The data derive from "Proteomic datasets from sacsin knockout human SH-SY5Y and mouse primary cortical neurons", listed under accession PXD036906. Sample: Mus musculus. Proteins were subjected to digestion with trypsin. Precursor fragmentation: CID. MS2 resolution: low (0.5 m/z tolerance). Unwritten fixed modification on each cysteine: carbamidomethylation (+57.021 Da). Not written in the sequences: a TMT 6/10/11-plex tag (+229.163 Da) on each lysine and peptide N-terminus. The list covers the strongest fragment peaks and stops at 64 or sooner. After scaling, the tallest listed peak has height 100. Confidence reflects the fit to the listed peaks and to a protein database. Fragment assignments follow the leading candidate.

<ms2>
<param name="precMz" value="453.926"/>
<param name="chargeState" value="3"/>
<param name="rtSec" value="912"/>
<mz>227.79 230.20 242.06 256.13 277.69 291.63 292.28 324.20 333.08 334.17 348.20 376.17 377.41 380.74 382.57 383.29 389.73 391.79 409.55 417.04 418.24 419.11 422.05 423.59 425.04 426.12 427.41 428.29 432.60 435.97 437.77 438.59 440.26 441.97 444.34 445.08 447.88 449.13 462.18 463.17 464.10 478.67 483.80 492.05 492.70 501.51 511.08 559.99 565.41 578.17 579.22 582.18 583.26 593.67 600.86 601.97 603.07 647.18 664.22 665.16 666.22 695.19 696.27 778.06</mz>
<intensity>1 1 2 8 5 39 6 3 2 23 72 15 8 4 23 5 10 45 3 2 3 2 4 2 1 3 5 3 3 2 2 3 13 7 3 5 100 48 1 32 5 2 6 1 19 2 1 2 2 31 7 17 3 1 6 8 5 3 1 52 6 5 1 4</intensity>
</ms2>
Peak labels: 256.13 [b3^2] | 291.63 [b4^2] | 348.20 [b5^2] | 376.17 [y1] | 382.57 [b6-H2O^2] | 389.73 [y5^2] | 391.79 [b6^2] | 426.12 [a2] | 440.26 [b7-H2O^2] | 447.88 [prec-H2O^3] | 463.17 [y2] | 464.10 [y2+i] | 492.70 [b8^2] | 578.17 [y3] | 579.22 [y3+i] | 582.18 [b4] | 583.26 [b4+i] | 665.16 [y4] | 666.22 [y4+i] | 695.19 [b5] | 696.27 [b5+i]
Potential peptides:
  SHGALSDSK, almost certain, 99%
Modifications: only the fixed ones
Calculated mass: 1358.7560 Da
Bonds covered: 6 of 8
Source protein: Cyclin-dependent kinase-like 5 (Cdkl5, Q3UTQ8)
Position in protein: 488-496
Neutral mass: 1358.756 Da